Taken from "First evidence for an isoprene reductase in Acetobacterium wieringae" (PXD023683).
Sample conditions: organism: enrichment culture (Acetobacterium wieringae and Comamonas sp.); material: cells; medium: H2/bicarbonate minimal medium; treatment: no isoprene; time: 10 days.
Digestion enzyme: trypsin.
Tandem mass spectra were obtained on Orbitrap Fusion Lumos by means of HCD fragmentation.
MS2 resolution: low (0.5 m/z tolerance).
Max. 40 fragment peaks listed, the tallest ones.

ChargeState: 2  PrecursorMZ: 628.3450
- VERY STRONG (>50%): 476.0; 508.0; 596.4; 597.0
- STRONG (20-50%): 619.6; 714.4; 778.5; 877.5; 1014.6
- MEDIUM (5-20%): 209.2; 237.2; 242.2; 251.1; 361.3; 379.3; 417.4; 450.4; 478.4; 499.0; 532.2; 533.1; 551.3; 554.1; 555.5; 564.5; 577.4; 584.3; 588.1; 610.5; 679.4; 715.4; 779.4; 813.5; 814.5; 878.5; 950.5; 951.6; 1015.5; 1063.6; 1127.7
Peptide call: KLHVVQQM[Oxidation]EK
Match confidence: high, 99%
Formula: C54H94N16O16S
Error: +0.0 ppm
Cleavages seen: 7 of 9
Observed mass: 1254.675 Da
Fragment assignments:
242.2,b2
361.3,b3-H2O
379.3,b3
417.4,b7++
450.4,a4
478.4,b4
508.0,y8++
551.3,y4
555.5,b9++ or y9-H2O++
564.5,y9++
577.4,b5
619.6,prec-H2O++
679.4,y5
778.5,y6
779.4,y6 13C
877.5,y7
878.5,y7 13C
1014.6,y8
1015.5,y8 13C
1127.7,y9